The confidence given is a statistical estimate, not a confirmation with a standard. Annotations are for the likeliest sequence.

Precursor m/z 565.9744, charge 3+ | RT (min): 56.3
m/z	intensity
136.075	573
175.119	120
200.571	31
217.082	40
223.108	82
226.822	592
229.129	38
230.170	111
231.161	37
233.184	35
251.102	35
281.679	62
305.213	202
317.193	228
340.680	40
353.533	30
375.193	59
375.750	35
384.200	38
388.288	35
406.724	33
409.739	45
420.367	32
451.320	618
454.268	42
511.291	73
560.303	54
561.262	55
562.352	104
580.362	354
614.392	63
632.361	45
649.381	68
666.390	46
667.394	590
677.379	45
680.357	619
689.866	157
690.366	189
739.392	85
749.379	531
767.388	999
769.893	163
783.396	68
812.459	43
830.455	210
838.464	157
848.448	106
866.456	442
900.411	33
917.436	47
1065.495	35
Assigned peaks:
ion	m/z
y1	451.32
y2	580.36
y3	667.39
y4	830.46
b3	680.36
b4	767.39
b5	866.46
y2-H2O	562.35
y2-H2O++	281.68
y3-H2O	649.38
y4-H2O++	406.72
b4-H2O	749.38
b5-H2O	848.45
a4	739.39
a5	838.46
precursor-NH3+++	560.30
internal SE	217.08
internal YS-CO	223.11
internal YS	251.10
immonium Y	136.08
tag ion	305.21
Top candidate: [TMTpro]-PYDSVYSEK[TMTpro], 99%
Mods: a TMTpro tag on the N-terminus and a TMTpro tag on K9; Calculated mass: 1694.9012 Da; Intensity explained: 70%; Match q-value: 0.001; Measured neutral mass: 1694.901 Da; Stretches of unproven order: P1-D3

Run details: Cleavage enzyme: trypsin. Instrument = Orbitrap Fusion Lumos.